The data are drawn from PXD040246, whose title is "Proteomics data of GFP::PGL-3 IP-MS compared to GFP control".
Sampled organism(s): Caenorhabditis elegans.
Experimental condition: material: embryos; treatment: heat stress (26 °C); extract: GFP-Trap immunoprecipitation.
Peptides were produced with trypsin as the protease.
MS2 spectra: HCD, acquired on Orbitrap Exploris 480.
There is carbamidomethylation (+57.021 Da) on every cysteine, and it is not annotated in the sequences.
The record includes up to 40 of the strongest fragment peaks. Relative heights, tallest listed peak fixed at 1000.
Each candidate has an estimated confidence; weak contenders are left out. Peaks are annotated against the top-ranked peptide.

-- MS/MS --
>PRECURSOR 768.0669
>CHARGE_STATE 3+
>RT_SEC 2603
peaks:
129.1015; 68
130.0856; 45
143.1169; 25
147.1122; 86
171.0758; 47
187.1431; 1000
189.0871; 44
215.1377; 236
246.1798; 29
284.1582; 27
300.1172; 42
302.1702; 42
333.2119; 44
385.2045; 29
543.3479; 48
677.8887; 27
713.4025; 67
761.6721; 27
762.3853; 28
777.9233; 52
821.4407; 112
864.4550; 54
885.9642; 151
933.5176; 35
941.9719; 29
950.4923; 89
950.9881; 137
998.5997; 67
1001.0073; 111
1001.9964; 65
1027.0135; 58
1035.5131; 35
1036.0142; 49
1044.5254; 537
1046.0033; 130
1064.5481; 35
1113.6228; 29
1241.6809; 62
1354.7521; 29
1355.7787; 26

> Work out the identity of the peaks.
187.1431  a2
1044.5254  y19(2+)
215.1377  b2
885.9642  y16(2+)
950.9881  y17(2+) isotope
821.4407  y15(2+)
1001.0073  y18(2+)
950.4923  y17(2+)
147.1122  y1
129.1015  y1-18
713.4025  y13(2+)
998.5997  y9
1241.6809  y11
777.9233  y14(2+)
1036.0142  y19-17(2+)
543.3479  y5
171.0758  int ST-18
130.0856  y1-17
333.2119  y3
189.0871  int ST
302.1702  b3
1035.5131  y19-18(2+)
941.9719  y17-17(2+)
1354.7521  y12
246.1798  y2
385.2045  b4-18
1113.6228  y10
762.3853  prec-17(3+)
677.8887  y12(2+)
284.1582  b3-18

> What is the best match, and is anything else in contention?
1. TISTEESEAIQDGERLPLSVK [0.99]

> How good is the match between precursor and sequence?
Calculated m/z 768.0639 implies an error of +3.9 ppm.

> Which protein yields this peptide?
Probable coatomer subunit beta' (copb-2, Q20168), residues 329 to 349.

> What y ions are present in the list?
y1, y2, y3, y5, y9, y10, y11, y12, y13, y14, y15, y16, y17, y18 and y19.